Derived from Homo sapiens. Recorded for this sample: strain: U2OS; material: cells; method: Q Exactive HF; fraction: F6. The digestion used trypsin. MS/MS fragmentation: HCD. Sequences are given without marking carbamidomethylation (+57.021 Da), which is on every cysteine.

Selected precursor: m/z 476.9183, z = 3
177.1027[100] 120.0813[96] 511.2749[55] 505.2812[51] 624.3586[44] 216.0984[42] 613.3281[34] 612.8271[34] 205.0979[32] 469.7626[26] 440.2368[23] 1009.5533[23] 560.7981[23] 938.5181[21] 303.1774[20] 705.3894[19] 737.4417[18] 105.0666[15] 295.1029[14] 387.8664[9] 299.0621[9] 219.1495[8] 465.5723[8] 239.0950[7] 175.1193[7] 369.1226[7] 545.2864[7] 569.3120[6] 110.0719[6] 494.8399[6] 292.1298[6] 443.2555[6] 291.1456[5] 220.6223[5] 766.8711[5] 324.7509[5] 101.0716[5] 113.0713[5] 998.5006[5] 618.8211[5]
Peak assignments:
immonium Q	101.0716
immonium H	110.0719
immonium F	120.0813
y1	175.1193
a2	177.1027
b2	205.0979
internal-SQ	216.0984
y3^2	220.6223
b3	292.1298
y2	303.1774
y3	440.2368
y8^2	469.7626
y9^2	505.2812
y4	511.2749
y10-NH3^2	560.7981
y10^2	569.3120
y11^2	612.8271
y11^2 iso1	613.3281
y5	624.3586
y6	737.4417
y8	938.5181
y9	1009.5533
Peptide call: GFSQASNLLAHQR
Conf.: 99%
Mods: none | From protein: Zinc finger protein 45 (ZNF45, Q02386) | Position in protein: 452-464 | Taxon: Homo sapiens | Neutral mass: 1427.733 Da